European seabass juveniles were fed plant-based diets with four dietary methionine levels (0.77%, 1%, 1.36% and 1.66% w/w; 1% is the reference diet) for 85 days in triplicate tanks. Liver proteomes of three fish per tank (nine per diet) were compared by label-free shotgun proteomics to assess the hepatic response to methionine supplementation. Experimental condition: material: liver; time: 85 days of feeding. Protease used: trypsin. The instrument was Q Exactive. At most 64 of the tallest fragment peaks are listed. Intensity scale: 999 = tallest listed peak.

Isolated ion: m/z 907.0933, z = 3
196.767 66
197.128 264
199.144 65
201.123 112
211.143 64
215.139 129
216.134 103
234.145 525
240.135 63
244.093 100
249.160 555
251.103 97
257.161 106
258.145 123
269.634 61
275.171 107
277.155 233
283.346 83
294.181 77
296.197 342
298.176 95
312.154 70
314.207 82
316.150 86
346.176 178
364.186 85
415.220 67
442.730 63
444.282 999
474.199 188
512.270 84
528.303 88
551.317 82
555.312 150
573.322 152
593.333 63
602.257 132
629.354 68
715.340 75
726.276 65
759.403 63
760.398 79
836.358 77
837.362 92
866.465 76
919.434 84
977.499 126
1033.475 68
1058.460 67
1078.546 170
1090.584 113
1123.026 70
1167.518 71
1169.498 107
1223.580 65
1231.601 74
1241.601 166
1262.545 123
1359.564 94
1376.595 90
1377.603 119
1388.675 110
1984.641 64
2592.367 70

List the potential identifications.
LTVVDTPGFGDQINNDNC[Carbamidomethyl]WEPISK [99%]

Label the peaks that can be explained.
y2 = 234.145 | y4 = 444.282 | y5 = 573.322 | y6 = 759.403 | y7 = 919.434 | y8 = 1033.475 | y10 = 1262.545 | y11 = 1376.595 | b2 = 215.139 | b3 = 314.207 | b5 = 528.303 | b6 = 629.354 | y2-H2O = 216.134 | y5-H2O = 555.312 | y11-NH3 = 1359.564 | b2-H2O = 197.128 | b3-H2O = 296.197 | internal VV = 199.144 | internal TV = 201.123 | internal PI = 211.143 | internal DQ = 244.093 | internal PIS = 298.176 | internal VDT = 316.150 | internal TVVD = 415.220 | internal PGFGD = 474.199 | internal PGFGDQ = 602.257 | y11 13C = 1377.603

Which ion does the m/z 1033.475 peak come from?
m/z: 1033.475 | Ion: y8 | Description: the last 8 residues (NCWEPISK), charge 1+